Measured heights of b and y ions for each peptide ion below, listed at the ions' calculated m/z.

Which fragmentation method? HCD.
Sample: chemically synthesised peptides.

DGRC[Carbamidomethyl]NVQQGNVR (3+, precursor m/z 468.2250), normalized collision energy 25
175.119	7	y1
274.187	4	y2
287.159	2	y5^2
302.119	8	b5^2
351.188	6	y6^2
351.653	33	b6^2
388.230	6	y3
400.722	3	y7^2
415.682	19	b7^2
445.252	73	y4
479.712	10	b8^2
573.310	100	y5
603.230	47	b5
701.369	49	y6
702.299	45	b6
800.437	2	y7
830.357	14	b7

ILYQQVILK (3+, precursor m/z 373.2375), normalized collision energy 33
147.113	100	y1
187.144	4	y3^2
227.175	9	b2
260.197	51	y2
373.281	24	y3
502.811	12	y8^2
745.424	8	b6
858.508	3	b7

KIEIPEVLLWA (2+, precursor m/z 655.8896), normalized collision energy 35
242.186	3	b2
276.134	100	y2
355.708	3	b6^2
371.229	6	b3
389.218	7	y3
405.242	10	b7^2
461.784	9	b8^2
484.313	37	b4
502.302	1	y4
518.326	2	b9^2
581.366	1	b5
611.366	5	b10^2
710.408	17	b6
809.477	55	b7
827.466	3	y7
922.561	72	b8
1035.645	71	b9

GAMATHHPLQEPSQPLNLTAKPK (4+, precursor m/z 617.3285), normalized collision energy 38
129.066	13	b2
147.113	16	y1
244.166	69	y2
260.106	10	b3
329.218	3	y6^2
331.143	4	b4
372.261	15	y3
432.191	7	b5
443.298	12	y4
458.727	11	b9^2
491.308	12	y9^2
522.756	31	b10^2
544.345	35	y5
569.250	7	b6
587.277	100	b11^2
635.803	17	b12^2
657.429	15	y6
679.320	28	b13^2
706.309	35	b7
743.349	32	b14^2
771.472	45	y7
884.556	8	y8
916.446	12	b9
981.609	19	y9
1044.504	9	b10
1173.547	22	b11

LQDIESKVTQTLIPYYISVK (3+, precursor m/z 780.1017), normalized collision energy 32
147.113	5	y1
242.150	32	b2
246.181	3	y2
333.213	10	y3
357.177	22	b3
435.242	24	y7^2
446.297	7	y4
470.261	5	b4
491.784	2	y8^2
507.777	1	b9^2
571.806	2	b10^2
599.304	4	b5
609.361	10	y5
622.330	7	b11^2
678.872	1	b12^2
686.336	2	b6
772.424	6	y6
814.430	2	b7
826.985	2	y14^2
869.477	100	y7
913.499	4	b8
935.022	3	y16^2
982.561	20	y8
991.564	1	y17^2
1014.547	3	b9
1049.078	8	y18^2
1095.645	5	y9
1142.605	2	b10
1196.693	6	y10
1243.653	2	b11
1324.751	2	y11
1356.737	2	b12
1425.799	5	y12
1469.821	1	b13
1524.867	2	y13

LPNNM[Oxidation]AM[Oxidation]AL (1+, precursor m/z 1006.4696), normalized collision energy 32
211.144	19	b2
325.187	34	b3
350.174	33	y3
421.212	21	y4
439.230	99	b4
568.247	23	y5
586.265	100	b5
657.302	95	b6
682.290	13	y6
804.338	39	b7
875.375	49	b8
893.386	85	y8

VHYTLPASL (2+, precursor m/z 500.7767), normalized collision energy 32
110.071	10	immonium H
132.102	69	y1
219.134	99	y2
237.135	60	b2
290.171	3	y3
356.195	9	b6^2
387.224	19	y4
400.198	45	b3
435.229	2	b8^2
501.246	61	b4
601.356	2	y6
614.330	100	b5
711.382	7	b6
764.419	8	y7
782.420	19	b7
869.452	6	b8

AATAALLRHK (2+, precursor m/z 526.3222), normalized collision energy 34
143.081	36	b2
147.113	32	y1
244.129	53	b3
284.172	20	y2
315.166	20	b4
369.243	18	y6^2
386.203	24	b5
404.761	26	y7^2
440.273	19	y3
453.269	7	b9^2
455.285	89	y8^2
490.804	31	y9^2
553.357	52	y4
666.441	66	y5
737.478	100	y6
768.473	17	b8
808.515	52	y7
905.532	19	b9
909.563	35	y8

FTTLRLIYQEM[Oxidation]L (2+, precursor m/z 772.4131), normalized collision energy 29
132.102	4	y1
249.123	12	b2
279.137	55	y2
350.171	1	b3
408.180	24	y3
423.266	1	b7^2
504.797	2	b8^2
536.238	11	y4
568.827	10	b9^2
619.356	23	b5
633.348	15	b10^2
699.302	20	y5
706.866	3	b11^2
732.440	18	b6
812.386	1	y6
845.524	100	b7
925.470	1	y7
1008.588	57	b8
1081.571	4	y8
1136.646	52	b9
1194.655	2	y9
1265.689	49	b10
1295.703	9	y10
1396.750	1	y11
1412.724	3	b11